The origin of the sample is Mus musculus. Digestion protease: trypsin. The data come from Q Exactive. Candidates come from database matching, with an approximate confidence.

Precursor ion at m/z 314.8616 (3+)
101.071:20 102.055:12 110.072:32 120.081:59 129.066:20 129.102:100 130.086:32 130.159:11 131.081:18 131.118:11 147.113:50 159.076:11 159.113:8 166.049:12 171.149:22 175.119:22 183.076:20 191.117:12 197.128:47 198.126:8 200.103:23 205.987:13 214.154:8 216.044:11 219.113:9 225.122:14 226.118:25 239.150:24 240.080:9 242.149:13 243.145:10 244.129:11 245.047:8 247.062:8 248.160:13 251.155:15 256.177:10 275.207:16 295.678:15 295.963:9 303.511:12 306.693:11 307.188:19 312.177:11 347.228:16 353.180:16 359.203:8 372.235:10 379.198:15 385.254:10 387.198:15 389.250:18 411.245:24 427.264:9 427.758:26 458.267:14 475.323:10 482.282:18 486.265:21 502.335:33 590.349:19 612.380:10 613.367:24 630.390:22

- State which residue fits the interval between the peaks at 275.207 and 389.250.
  That is a gap of 114.043, so it matches asparagine (N) (residue mass 114.043).

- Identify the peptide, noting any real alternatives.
  AQIQLNKK (99%)

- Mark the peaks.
  y(1) 147.113; y(2) 275.207; y(3) 389.250; y(4) 502.335; y(5) 630.390; b(2) 200.103; y(1)-H2O 129.102; y(1)-NH3 130.086; y(5)-NH3 613.367; y(5)-NH3++ 307.188; y(7)-NH3++ 427.758; b(2)-NH3 183.076; imm Q 101.071